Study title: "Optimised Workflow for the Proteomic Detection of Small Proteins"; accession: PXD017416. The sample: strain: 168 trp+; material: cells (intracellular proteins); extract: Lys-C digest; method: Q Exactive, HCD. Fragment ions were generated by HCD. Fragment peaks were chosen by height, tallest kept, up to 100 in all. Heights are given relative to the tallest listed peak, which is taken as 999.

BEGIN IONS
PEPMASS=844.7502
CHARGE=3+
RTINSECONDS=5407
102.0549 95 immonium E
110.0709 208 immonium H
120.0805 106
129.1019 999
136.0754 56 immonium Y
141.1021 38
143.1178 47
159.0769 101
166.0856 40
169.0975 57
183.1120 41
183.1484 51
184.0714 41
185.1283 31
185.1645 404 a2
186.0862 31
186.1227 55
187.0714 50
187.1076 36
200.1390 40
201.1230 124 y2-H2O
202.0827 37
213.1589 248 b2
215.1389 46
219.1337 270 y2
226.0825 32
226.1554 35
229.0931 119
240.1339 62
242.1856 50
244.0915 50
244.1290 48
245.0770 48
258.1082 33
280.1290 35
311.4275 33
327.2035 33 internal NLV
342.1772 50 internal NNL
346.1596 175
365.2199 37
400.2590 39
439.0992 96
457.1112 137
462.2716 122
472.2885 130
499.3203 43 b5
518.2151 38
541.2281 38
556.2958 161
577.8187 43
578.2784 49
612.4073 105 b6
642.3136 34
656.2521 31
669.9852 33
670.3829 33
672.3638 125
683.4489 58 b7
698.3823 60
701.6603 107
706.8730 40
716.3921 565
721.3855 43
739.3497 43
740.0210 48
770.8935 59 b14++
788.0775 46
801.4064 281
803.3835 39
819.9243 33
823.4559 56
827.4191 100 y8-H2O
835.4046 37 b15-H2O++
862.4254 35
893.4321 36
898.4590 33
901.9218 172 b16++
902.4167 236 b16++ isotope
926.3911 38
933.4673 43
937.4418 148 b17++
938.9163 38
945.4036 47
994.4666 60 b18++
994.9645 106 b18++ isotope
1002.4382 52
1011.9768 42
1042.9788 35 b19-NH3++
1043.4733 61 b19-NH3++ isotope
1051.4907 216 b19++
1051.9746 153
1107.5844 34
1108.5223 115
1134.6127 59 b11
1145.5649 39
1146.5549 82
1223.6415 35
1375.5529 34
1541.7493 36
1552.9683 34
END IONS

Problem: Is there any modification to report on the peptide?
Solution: Yes, modified as follows: oxidation on M15.

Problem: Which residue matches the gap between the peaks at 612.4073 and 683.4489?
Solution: They sit 71.0416 apart, and that matches alanine (A) (residue mass 71.0371).

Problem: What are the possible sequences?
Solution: VLKSAIANAEHNYEM(+15.99)DANNLVIS
Match probability: 0.99

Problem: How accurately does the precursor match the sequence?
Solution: Taking 844.7515 as the calculated m/z, the error equals -1.5 ppm.

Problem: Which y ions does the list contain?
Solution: y2.

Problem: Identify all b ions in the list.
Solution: b2, b5, b6, b7, b11, b14, b16, b17, b18 and b19.